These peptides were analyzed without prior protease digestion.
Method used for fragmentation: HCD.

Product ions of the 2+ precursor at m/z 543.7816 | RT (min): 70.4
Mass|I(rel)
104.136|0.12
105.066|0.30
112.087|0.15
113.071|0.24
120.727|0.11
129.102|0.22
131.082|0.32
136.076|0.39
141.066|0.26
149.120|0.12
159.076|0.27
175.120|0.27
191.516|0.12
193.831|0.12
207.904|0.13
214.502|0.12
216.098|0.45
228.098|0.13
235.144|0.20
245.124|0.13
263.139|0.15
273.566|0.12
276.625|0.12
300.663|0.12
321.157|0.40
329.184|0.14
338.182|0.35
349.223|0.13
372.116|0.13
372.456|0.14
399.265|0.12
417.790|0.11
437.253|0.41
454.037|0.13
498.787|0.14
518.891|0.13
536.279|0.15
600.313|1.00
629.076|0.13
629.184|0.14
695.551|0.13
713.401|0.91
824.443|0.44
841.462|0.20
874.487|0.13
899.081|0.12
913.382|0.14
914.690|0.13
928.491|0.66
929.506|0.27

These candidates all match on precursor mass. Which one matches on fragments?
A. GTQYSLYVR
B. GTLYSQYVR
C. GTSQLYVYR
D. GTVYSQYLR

C - GTSQLYVYR.

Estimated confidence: high, 99%
Ion assignments: 175.120 y1, 338.182 y2, 437.253 y3, 600.313 y4, 300.663 y4++, 713.401 y5, 841.462 y6, 928.491 y7, 159.076 b2, 321.157 y2-NH3, 824.443 y6-NH3, 141.066 b2-H2O, 228.098 b3-H2O, 131.082 a2, 216.098 internal-SQ, 235.144 internal-YV-CO, 263.139 internal-YV, 329.184 internal-SQL, 112.087 imm R-NH3, 136.076 imm Y